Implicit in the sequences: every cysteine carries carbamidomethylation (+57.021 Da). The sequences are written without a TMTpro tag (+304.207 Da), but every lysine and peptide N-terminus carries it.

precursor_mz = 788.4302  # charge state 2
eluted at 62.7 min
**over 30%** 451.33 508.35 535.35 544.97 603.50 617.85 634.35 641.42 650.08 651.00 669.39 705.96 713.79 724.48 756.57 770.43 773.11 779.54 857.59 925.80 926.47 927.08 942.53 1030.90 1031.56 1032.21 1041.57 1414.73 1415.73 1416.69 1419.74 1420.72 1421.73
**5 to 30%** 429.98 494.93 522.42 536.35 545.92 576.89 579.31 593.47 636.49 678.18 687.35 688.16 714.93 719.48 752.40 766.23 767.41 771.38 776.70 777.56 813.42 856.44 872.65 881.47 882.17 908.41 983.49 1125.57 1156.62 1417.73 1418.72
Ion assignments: 451.33 -> y_1; 522.42 -> y_2; 535.35 -> b_2; 536.35 -> b_2 isotope; 593.47 -> y_3; 634.35 -> b_3; 756.57 -> y_4; 779.54 -> precursor-H2O^2+; 813.42 -> y_5; 942.53 -> y_6; 983.49 -> b_6; 1041.57 -> y_7; 1125.57 -> b_8; 1156.62 -> y_8
Putative peptide: DDVQ[Deamidated]GYAAK (prob. 99%)
Mods: deamidation on Q4
Chemical formula: C57[13C]14H112N12[15N]4O23
Monoisotopic mass: 1574.8437 Da
Error: +1.3 ppm
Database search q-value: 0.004
Neutral mass: 1574.846 Da

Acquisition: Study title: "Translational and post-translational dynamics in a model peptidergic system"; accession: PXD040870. The material is from Rattus norvegicus. Conditions of this sample: strain: Sprague Dawley; material: supraoptic nucleus (neuronal cell bodies); group: treatments mixed within TMT plex: control and 48 h water deprivation; fraction: 13. Digest: trypsin. Fragmentation by CID; spectra measured on Orbitrap Fusion Lumos. Expect fragment mass errors of up to 0.5 m/z.